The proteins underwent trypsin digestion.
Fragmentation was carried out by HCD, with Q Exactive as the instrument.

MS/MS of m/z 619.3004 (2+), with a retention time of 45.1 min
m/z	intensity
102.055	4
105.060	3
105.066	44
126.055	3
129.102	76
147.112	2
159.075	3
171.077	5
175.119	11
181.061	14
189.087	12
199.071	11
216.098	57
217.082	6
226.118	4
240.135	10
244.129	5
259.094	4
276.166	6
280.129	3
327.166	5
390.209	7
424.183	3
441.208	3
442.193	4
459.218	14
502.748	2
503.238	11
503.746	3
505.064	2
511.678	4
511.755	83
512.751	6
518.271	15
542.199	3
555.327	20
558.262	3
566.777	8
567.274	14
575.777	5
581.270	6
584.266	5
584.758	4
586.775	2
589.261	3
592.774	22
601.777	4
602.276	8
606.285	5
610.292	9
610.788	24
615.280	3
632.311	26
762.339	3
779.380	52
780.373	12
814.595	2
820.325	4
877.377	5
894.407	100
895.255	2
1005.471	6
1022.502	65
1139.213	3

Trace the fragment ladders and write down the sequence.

Precursor m/z 619.3004, charge 2+, neutral mass 1236.586 Da.

Reading from the C-terminal end, the y series starts at water plus a proton (19.018):
y1 175.119: +156.101 = R
y2 276.166: +101.047 = T
y3 390.209: +114.043 = N
y4 518.271: +128.062 = Q
y5 632.311: +114.040 = N
y6 779.380: +147.069 = F
y7 894.407: +115.027 = D
y8 1022.502: +128.095 = K
Subtracting the last y ion from MH+: 215.09 = a gap that may be N + T, or Q + S (this step gives no order)

Take a proton (1.007) as the start and read the b series from the N-terminus:
b2 216.098: +215.091 = a gap that may be N + T, or Q + S (this step gives no order)
b4 459.218: +243.120 = a gap that may be D + K, or G + W, or R + S (this step gives no order)
b5 606.285: +147.067 = F

Result: <gap 215.091>KDFNQNTR, incomplete where a mass is shown.

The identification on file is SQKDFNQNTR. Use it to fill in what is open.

215.091 Da is SQ, whose residues add up to 215.091.
The whole peptide comes to 1236.585 Da, against 1236.586 measured.

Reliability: 0.99
Fragment annotation: 175.119 (y1); 199.071 (b2-NH3); 216.098 (b2); 244.129 (internal-KD); 276.166 (y2); 327.166 (b3-NH3); 390.209 (y3); 441.208 (b4-H2O); 442.193 (b4-NH3); 459.218 (b4); 502.748 (y8-H2O^2); 503.238 (y8-NH3^2); 511.755 (y8^2); 518.271 (y4); 566.777 (y9-H2O^2); 567.274 (y9-NH3^2); 589.261 (b5-NH3); 606.285 (b5); 610.292 (precursor-H2O^2); 610.788 (precursor-NH3^2); 615.280 (y5-NH3); 632.311 (y5); 779.380 (y6); 877.377 (y7-NH3); 894.407 (y7); 1005.471 (y8-NH3); 1022.502 (y8)